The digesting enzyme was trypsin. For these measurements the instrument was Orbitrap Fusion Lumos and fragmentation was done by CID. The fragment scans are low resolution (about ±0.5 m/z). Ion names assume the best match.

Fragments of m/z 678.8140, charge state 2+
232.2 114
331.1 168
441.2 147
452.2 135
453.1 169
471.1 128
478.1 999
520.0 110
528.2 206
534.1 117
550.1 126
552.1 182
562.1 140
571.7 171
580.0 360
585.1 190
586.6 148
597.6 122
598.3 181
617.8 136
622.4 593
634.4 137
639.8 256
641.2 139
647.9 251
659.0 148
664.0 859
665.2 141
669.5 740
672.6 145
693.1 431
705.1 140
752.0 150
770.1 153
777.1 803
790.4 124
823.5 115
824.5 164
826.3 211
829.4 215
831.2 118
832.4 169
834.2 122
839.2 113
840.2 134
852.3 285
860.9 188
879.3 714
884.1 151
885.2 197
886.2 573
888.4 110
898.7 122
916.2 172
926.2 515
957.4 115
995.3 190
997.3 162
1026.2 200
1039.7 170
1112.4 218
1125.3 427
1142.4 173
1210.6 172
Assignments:
m/z 331.1: y(3) +VGR
m/z 478.1: y(4) +F
m/z 664.0: y(5) +W
m/z 777.1: y(6) +L
m/z 997.3: y(8) +GY
m/z 1112.4: y(9) +D
m/z 580.0: b(5)
m/z 693.1: b(6) +L
m/z 879.3: b(7) +W
m/z 1026.2: b(8) +F
m/z 1125.3: b(9) +V
m/z 669.5: parent-H2O²⁺
m/z 665.2: y(5) 13C
What it could be:
1. DEDGYLWFVGR | 99%
Formula: C63H85N15O19
Precursor mass error: -0.9 ppm
Matched intensity: 40%
Bonds covered: 7 of 10
Stretches of unproven order: D1-E2, G4-Y5, G10-R11